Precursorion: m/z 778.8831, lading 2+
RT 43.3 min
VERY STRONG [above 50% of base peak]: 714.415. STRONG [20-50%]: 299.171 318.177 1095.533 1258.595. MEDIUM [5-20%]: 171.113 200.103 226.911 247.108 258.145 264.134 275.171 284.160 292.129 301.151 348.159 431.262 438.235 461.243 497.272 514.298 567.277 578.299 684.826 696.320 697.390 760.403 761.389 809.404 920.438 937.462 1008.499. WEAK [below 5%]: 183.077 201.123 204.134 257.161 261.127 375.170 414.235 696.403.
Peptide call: VAQYSAQLEQ(deam)YQK (confidence 99%)
Mods: deamidation on Q10 | Error: -0.1 ppm | Share of listed intensity explained: 40% | Backbone bonds with an ion: 10 of 12 | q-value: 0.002 | Protein match: SNAP-type protein (Q25391) | Position in protein: 166-178 | Neutral mass: 1555.752 Da | Order not shown by the fragments: V1-A2, Q12-K13
Matched peaks: 275.171 is y2 | 438.235 is y3 | 567.277 is y4 | 696.320 is y5 | 809.404 is y6 | 937.462 is y7 | 1008.499 is y8 | 1095.533 is y9 | 1258.595 is y10 | 171.113 is b2 | 299.171 is b3 | 257.161 is y2-18 | 258.145 is y2-17 | 920.438 is y7-17 | 684.826 is y11-18^2

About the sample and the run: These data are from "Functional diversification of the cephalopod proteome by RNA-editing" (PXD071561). The sample was prepared from Doryteuthis pealeii. The protein sample was treated with trypsin for digestion. Peptides were fragmented with HCD and the spectra were recorded on Orbitrap Exploris 480.